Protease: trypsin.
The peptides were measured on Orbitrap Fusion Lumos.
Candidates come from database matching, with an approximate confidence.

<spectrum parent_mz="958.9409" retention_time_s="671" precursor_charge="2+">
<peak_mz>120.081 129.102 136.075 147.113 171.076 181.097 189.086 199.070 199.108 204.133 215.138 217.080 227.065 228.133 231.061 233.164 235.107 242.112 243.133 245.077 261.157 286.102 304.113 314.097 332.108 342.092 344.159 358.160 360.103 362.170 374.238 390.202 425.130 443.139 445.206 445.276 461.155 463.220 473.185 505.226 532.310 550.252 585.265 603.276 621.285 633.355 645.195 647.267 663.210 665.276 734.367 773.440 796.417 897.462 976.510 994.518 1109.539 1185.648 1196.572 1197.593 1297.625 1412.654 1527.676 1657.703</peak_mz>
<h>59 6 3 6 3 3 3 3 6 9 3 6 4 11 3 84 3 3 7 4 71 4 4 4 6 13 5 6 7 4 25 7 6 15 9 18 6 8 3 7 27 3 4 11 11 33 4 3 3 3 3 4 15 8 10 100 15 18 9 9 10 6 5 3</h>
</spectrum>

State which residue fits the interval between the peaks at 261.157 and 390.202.
gap=129.045; residue=glutamate (E); residue mass=129.043

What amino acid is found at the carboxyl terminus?
K = lysine.

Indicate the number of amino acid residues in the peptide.
The peptide has 18 residues.

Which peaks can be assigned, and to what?
147.113: y1+, 204.133: y2+, 374.238: y4+, 445.276: y5+, 532.310: y6+, 633.355: y7+, 796.417: y8+, 897.462: y9+, 994.518: y10+, 1109.539: y11+, 1196.572: y12+, 1297.625: y13+, 1412.654: y14+, 1527.676: y15+, 261.157: b2+, 390.202: b3+, 505.226: b4+, 129.102: y1-H2O+, 976.510: y10-H2O+, 233.164: a2+, 171.076: internal TS-H2O, 181.097: internal PT-H2O, 189.086: internal TS, 199.070: internal DT-H2O, 199.108: internal PT, 215.138: internal LE-CO, 217.080: internal DT, 227.065: internal ED-H2O, 228.133: internal LGG, 231.061: internal DD, 243.133: internal LE, 245.077: internal ED, 286.102: internal DTS-H2O, 304.113: internal DTS, 314.097: internal DDT-H2O, 332.108: internal DDT, 342.092: internal EDD-H2O, 344.159: internal PTY-H2O, 358.160: internal LED, 360.103: internal EDD, 362.170: internal PTY, 463.220: internal PTYT, 473.185: internal LEDD, 550.252: internal PTYTS, 621.285: internal PTYTSA, 120.081: F immonium, 136.075: Y immonium

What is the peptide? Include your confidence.
#1 FLEDDTSDPTYTSALGGK | near certain